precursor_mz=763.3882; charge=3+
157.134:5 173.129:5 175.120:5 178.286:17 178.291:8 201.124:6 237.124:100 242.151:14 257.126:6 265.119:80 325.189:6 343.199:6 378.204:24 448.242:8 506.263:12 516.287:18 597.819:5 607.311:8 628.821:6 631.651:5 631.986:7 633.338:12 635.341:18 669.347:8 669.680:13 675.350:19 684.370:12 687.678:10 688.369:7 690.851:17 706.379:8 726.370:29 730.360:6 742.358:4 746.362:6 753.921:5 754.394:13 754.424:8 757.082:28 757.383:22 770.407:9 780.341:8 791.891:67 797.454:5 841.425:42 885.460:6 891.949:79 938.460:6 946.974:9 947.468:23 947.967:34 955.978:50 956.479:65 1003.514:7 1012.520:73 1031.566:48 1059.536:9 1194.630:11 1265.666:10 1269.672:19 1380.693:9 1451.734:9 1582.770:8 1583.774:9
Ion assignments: 173.129 = internal TV-CO | 201.124 = internal TV | 237.124 = a2 | 242.151 = internal LQ | 265.119 = b2 | 325.189 = internal LQT-H2O | 343.199 = internal LQT | 378.204 = b3 | 448.242 = y4 | 506.263 = b4 | 516.287 = y9++ | 597.819 = y10++ | 607.311 = b5 | 633.338 = y11++ | 675.350 = y18+++ | 684.370 = y6 | 688.369 = b6-H2O | 690.851 = y12++ | 706.379 = b6 | 726.370 = y13++ | 757.383 = precursor-H2O+++ | 791.891 = y14++ | 797.454 = y7 | 841.425 = y15++ | 891.949 = y16++ | 946.974 = y17-H2O++ | 947.468 = y17-NH3++ | 947.967 = y17-NH3++ isotope | 955.978 = y17++ | 956.479 = y17++ isotope | 1003.514 = y18-H2O++ | 1012.520 = y18++ | 1031.566 = y9 | 1194.630 = y10 | 1265.666 = y11 | 1380.693 = y12 | 1451.734 = y13 | 1582.770 = y14 | 1583.774 = y14 isotope
Suggested sequence: TYLQTVMADAYPHLHVTAEK
Posterior probability: 99%
Alternatives: none
Mods: none | Elemental formula: C103H158N26O31S | Calculated mass: 2287.1307 Da | From protein: mRNA endoribonuclease toxin LS (rnlA, P52129) | Position in protein: 209-228 | Protein's organism: Escherichia coli

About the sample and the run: This sample is of Escherichia coli origin. Experimental condition: fraction: peptide SEC fraction 8. enzyme=trypsin. Spectra from Orbitrap Fusion Lumos, fragmentation method HCD.